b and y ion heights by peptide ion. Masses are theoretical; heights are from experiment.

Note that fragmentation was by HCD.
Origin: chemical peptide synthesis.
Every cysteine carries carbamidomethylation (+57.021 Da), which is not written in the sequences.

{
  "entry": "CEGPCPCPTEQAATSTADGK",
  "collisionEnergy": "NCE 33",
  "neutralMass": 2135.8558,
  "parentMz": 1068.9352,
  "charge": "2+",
  "mz_values": [204.134,319.161,347.102,578.278,604.185,679.326,750.363,767.346,821.400,861.269,895.888,924.399,1276.602,1533.685],
  "intensity_values": [24,21,20,48,18,44,16,50,21,14,24,68,100,46],
  "annotation": ["y2","y3","b3","y6","b5","y7","y8","y15++","y9","b7","y17++","y18++","y13","y15"]
}

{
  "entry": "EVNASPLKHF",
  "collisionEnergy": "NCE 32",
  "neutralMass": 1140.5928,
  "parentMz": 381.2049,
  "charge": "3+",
  "mz_values": [166.086,229.118,272.666,303.145,321.192,343.161,364.708,400.227,414.198,431.240,457.248,506.782,544.324,641.377,728.409,799.446],
  "intensity_values": [42,2,2,100,92,2,39,7,1,26,12,1,20,72,24,5],
  "annotation": ["y1","b2","y4++","y2","y5++","b3","y6++","y7++","b4","y3","y8++","y9++","y4","y5","y6","y7"]
}

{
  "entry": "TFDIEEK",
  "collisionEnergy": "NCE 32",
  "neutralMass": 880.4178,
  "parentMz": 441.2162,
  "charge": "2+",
  "mz_values": [147.113,249.123,276.155,364.150,390.692,405.198,477.234,518.282,606.277,633.309,780.377],
  "intensity_values": [15,14,40,9,3,23,1,30,1,100,22],
  "annotation": ["y1","b2","y2","b3","y6++","y3","b4","y4","b5","y5","y6"]
}

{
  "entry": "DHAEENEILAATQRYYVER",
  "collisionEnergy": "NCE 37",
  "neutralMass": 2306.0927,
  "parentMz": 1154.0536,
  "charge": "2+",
  "mz_values": [175.119,253.093,304.162,324.130,403.230,453.173,566.293,582.215,696.258,729.357,741.907,806.428,825.301,863.450,927.971,938.385,992.492,1028.011,1051.469,1096.540,1114.564,1122.506,1256.638,1369.722],
  "intensity_values": [45,100,6,52,6,22,7,13,10,12,10,3,26,11,6,12,4,4,5,61,5,3,5,4],
  "annotation": ["y1","b2","y2","b3","y3","b4","y4","b5","b6","y5","y12++","y13++","b7","y14++","y15++","b8","y16++","y17++","b9","y18++","y8","b10","y10","y11"]
}

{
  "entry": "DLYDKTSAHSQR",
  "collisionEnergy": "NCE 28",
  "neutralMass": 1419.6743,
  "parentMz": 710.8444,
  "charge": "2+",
  "mz_values": [175.119,229.118,390.210,392.182,457.744,507.209,515.257,527.268,596.789,598.306,653.331,685.338,736.351,786.385,914.480,1029.507,1031.479,1192.571],
  "intensity_values": [11,46,18,13,57,17,23,32,79,19,51,53,13,100,24,32,14,14],
  "annotation": ["y1","b2","y3","b3","y8++","b4","y9++","y4","y10++","y5","y11++","y6","b6","y7","y8","y9","b9","y10"]
}

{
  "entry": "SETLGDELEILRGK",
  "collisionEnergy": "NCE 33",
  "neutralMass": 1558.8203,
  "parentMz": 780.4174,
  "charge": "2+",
  "mz_values": [147.113,204.134,217.082,318.130,360.235,414.769,431.214,473.319,479.290,488.235,536.803,565.314,586.404,603.262,621.856,672.380,715.446,732.305,828.530,845.389,957.573,974.431,1072.600,1087.515,1129.621,1242.705,1343.753,1356.701,1413.722],
  "intensity_values": [2,5,46,48,12,1,3,18,2,2,2,11,21,2,13,21,28,2,27,1,29,2,24,1,100,23,13,1,1],
  "annotation": ["y1","y2","b2","b3","y3","y7++","b4","y4","y8++","b5","y9++","y10++","y5","b6","y11++","y12++","y6","b7","y7","b8","y8","b9","y9","b10","y10","y11","y12","b12","b13"]
}

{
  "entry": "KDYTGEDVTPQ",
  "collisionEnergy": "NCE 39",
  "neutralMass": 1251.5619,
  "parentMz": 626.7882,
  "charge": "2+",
  "mz_values": [147.076,244.129,345.177,347.656,405.169,407.193,444.245,505.227,508.240,559.272,565.262,694.304,745.336,809.331,846.384,908.400,1009.447],
  "intensity_values": [30,100,6,1,1,2,1,1,2,1,1,2,1,4,1,1,1],
  "annotation": ["y1","y2","y3","b6++","b7++","b3","y4","b9++","b4","y5","b5","b6","y7","b7","y8","b8","y9"]
}

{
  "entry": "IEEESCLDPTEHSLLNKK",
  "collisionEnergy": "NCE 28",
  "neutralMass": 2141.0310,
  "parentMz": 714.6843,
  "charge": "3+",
  "mz_values": [147.113,243.134,275.208,372.177,389.251,420.259,501.219,502.335,583.830,641.344,697.886,702.451,777.901,821.417,839.510,885.938,950.459,1014.981,1166.653,1281.680],
  "intensity_values": [10,74,6,13,5,4,6,5,58,25,16,4,20,53,7,29,100,39,24,5],
  "annotation": ["y1","b2","y2","b3","y3","y7++","b4","y4","y10++","y11++","y12++","y6","y13++","y14++","y7","y15++","y16++","y17++","y10","y11"]
}

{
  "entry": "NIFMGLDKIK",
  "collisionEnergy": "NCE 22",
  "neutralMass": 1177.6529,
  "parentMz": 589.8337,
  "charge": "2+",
  "mz_values": [147.113,228.134,260.197,375.203,388.292,402.736,476.270,503.319,506.243,532.812,563.265,616.403,673.424,676.349,791.376,804.465,919.471,951.533,1032.555],
  "intensity_values": [13,65,4,34,12,1,44,4,6,11,3,4,34,2,6,38,3,100,11],
  "annotation": ["y1","b2","y2","b3","y3","y7++","y8++","y4","b4","y9++","b5","y5","y6","b6","b7","y7","b8","y8","b9"]
}